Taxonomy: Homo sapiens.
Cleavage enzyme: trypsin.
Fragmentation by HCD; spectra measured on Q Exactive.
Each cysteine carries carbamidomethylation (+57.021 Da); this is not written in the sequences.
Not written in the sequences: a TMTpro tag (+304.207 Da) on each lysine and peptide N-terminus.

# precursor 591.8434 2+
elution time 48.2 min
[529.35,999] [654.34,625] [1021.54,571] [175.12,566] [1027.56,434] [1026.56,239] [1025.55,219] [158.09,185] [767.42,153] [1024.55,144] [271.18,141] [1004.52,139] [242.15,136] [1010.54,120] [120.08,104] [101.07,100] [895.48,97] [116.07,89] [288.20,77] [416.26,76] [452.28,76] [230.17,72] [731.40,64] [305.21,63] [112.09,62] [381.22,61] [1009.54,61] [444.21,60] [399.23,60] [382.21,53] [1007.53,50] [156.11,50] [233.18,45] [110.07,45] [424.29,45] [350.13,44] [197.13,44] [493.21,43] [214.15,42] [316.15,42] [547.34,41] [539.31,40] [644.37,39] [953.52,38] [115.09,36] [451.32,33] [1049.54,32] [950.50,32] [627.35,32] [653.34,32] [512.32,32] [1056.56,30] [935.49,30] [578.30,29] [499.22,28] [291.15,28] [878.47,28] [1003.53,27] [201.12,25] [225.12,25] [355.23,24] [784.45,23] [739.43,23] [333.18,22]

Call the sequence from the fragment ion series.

With m/z 591.8434 and charge 2+, the precursor has a neutral mass of 1181.672 Da.

For the y series, read from the C-terminus and start from water plus a proton (19.018):
y1 175.12: +156.10 = R
y2 288.20: +113.08 = L/I
y3 416.26: +128.06 = Q
y4 529.35: +113.09 = L/I
y5 644.37: +115.02 = D
y6 731.40: +87.03 = S
MH+ exceeds the last y ion by 451.28, corresponding to F with the terminal +304.21

The b series goes from the N-terminus, and its starting value is a proton (1.007):
b1 452.28: +451.27 = F with the terminal +304.21
b2 539.31: +87.03 = S
b3 654.34: +115.03 = D
b4 767.42: +113.08 = L/I
b5 895.48: +128.06 = Q
Difference between MH+ less water and the last b ion: 269.19 = a gap consistent with L/I + R

Matched to FSDIQIR, 1181.673 Da calc. Note that the steps do not separate L from I.

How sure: 0.99
Matched peaks:
| m/z | ion |
|---|---|
| 101.07 | Q immonium |
| 112.09 | R-NH3 immonium |
| 120.08 | F immonium |
| 158.09 | y1-NH3+ |
| 175.12 | y1+ |
| 214.15 | internal IQ-CO |
| 242.15 | internal IQ |
| 271.18 | y2-NH3+ |
| 288.20 | y2+ |
| 305.21 | whole tag |
| 316.15 | internal SDI |
| 355.23 | internal IQI |
| 399.23 | y3-NH3+ |
| 416.26 | y3+ |
| 424.29 | a1+ |
| 444.21 | internal SDIQ |
| 452.28 | b1+ |
| 512.32 | y4-NH3+ |
| 529.35 | y4+ |
| 539.31 | b2+ |
| 627.35 | y5-NH3+ |
| 644.37 | y5+ |
| 654.34 | b3+ |
| 731.40 | y6+ |
| 739.43 | a4+ |
| 767.42 | b4+ |
| 895.48 | b5+ |